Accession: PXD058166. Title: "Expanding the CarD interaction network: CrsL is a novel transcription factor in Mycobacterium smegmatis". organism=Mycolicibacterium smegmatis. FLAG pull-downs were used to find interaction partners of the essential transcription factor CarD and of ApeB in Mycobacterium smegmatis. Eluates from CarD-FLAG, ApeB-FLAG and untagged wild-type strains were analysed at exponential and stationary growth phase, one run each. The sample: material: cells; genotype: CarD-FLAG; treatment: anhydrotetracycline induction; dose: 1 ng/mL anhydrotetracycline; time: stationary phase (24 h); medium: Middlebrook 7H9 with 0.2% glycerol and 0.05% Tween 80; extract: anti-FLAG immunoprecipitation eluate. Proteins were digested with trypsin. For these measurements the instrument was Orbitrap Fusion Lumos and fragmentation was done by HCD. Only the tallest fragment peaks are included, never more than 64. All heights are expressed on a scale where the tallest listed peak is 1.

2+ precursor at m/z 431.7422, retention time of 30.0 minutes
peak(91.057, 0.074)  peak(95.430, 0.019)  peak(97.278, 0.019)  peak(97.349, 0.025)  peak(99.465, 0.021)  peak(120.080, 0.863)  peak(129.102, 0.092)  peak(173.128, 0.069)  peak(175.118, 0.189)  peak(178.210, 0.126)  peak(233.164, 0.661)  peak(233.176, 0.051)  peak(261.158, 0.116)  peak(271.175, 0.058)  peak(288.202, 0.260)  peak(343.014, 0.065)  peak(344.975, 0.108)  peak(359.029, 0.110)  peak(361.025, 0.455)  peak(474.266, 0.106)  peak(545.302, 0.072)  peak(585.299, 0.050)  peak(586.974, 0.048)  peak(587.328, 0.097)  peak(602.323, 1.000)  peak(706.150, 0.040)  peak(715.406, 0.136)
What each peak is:
m/z 120.08: imm(F)
m/z 175.12: y1
m/z 233.16: a2
m/z 261.16: b2
m/z 271.18: y2-NH3
m/z 288.20: y2
m/z 474.27: y4
m/z 545.30: y5
m/z 585.30: y6-NH3
m/z 602.32: y6
m/z 715.41: y7
Matches:
1. FLGAGEIR | high
Formula: C39H63N11O11
Error: -1.2 ppm
Explained intensity: 71%
Cleavages seen: 6 of 7
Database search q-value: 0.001